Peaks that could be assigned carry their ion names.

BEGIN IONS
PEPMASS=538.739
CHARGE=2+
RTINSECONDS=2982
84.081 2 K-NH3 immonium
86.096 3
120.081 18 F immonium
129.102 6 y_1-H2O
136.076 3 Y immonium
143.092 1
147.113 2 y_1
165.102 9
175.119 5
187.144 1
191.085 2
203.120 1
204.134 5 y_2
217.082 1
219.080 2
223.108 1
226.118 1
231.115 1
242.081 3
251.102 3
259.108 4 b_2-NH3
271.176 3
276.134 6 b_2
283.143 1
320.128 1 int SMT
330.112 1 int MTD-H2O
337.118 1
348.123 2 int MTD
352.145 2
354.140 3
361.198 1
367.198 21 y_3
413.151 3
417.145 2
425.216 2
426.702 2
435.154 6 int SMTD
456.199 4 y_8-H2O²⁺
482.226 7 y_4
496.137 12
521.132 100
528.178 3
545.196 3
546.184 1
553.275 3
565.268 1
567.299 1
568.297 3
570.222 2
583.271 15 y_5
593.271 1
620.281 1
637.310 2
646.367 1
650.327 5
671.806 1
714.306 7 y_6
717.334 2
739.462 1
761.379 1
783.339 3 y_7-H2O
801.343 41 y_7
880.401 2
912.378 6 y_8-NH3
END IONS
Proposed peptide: FQSMTDYGK
Confidence in the match: 99%
Molecular formula: C47H69N11O16S | Bond coverage: 7 of 8 | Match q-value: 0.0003 | Taxon: Mus musculus | Measured neutral mass: 1075.463 Da | Peptide ends: one end was not made by the enzyme | Order not fixed by the main ion series: F1-Q2

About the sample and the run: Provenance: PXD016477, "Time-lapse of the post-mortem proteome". Sample species: Mus musculus. Conditions of this sample: strain: CBB6F1; material: mandible (dentary); genotype: wild type; treatment: post-mortem at 21 °C; time: 24 h post-mortem. The protease here was trypsin. Instrument of acquisition: Q Exactive.